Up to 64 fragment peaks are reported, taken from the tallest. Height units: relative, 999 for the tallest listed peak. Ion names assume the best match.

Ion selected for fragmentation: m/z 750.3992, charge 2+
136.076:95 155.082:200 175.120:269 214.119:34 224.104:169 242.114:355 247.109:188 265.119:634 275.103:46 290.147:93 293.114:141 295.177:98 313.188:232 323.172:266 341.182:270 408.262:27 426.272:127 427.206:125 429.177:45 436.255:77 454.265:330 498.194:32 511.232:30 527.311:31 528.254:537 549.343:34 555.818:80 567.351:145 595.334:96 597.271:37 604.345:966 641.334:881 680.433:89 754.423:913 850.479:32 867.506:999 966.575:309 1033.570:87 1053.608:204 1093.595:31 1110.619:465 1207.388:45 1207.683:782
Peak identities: 175.120 y1 +R; 290.147 y2 +D; 427.206 y3 +H; 528.254 y4 +T; 641.334 y5 +I; 754.423 y6 +I; 867.506 y7 +L; 966.575 y8 +V; 1053.608 y9 +S; 527.311 y9 2+; 555.818 y10 2+ +G; 1207.683 y11 +P; 604.345 y11 2+; 293.114 b2 +EY; 511.232 y4-NH3; 850.479 y7-NH3; 1093.595 y10-NH3; 595.334 y11-H2O 2+; 275.103 b2-H2O; 429.177 b4-H2O; 265.119 a2; 155.082 int(PG); 224.104 int(PGS-H2O); 242.114 int(PGS); 341.182 int(PGSV); 454.265 int(PGSVL); 567.351 int(PGSVLI); 136.076 imm Y
Sequence: EYPGSVLIITHDR 0.99
Mods: none; Monoisotopic mass: 1498.7780 Da; Mass error: +3.9 ppm; Backbone bonds with an ion: 11 of 12; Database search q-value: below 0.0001; Taxon: Brucella abortus; Residues whose order the peaks leave open: E1-Y2

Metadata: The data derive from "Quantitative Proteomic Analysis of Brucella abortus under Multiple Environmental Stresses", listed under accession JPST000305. Material from Brucella abortus was analysed. Sample details: strain: 104-M; material: cells. The proteins had been digested by trypsin. The experiment used Q Exactive as its mass spectrometer.